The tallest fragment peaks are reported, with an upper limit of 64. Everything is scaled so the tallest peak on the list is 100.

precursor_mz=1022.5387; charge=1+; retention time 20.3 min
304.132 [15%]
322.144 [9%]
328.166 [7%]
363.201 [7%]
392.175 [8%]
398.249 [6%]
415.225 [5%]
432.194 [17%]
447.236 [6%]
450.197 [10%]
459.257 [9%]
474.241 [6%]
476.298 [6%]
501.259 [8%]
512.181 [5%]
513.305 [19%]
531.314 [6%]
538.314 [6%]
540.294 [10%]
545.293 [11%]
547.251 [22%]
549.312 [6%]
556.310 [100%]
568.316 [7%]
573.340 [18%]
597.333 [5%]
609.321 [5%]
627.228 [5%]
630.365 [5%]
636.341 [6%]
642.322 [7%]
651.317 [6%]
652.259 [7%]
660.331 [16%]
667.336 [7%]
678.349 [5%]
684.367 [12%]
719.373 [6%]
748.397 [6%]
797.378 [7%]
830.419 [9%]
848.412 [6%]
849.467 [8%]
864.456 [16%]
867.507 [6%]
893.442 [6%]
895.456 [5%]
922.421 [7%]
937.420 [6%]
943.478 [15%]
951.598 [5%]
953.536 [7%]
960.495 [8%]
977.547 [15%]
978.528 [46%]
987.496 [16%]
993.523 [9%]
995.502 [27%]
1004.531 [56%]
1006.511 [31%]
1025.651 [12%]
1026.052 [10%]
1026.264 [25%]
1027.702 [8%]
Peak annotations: y3 = 363.20, y4 = 476.30, y5 = 573.34, y7 = 864.46, b3 = 322.14, b4 = 450.20, b5 = 547.25, b6 = 660.33, b8 = 848.41, y4-NH3 = 459.26, y5-NH3 = 556.31, y6-NH3 = 684.37, b4-H2O = 432.19, b6-H2O = 642.32, b8-H2O = 830.42, precursor-H2O = 1004.53
Top hit: GTYQPLSTR
Confidence in the match: very strong
Competing matches: none
PTMs: none
Molecular formula: C44H71N13O15
Calculated mass: 1021.5193 Da
Error: +11.9 ppm
Matched intensity: 40%
Bonds covered: 6 of 8
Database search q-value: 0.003
From protein: WD repeat-containing protein 46 (WDR46, O15213)
Neutral mass: 1021.531 Da
Residues the ladder does not order: G1-T2, S7-T8

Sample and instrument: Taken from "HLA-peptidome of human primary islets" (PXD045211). Biological source: Homo sapiens. No protease step here; the peptides were measured undigested. The instrument was timsTOF SCP.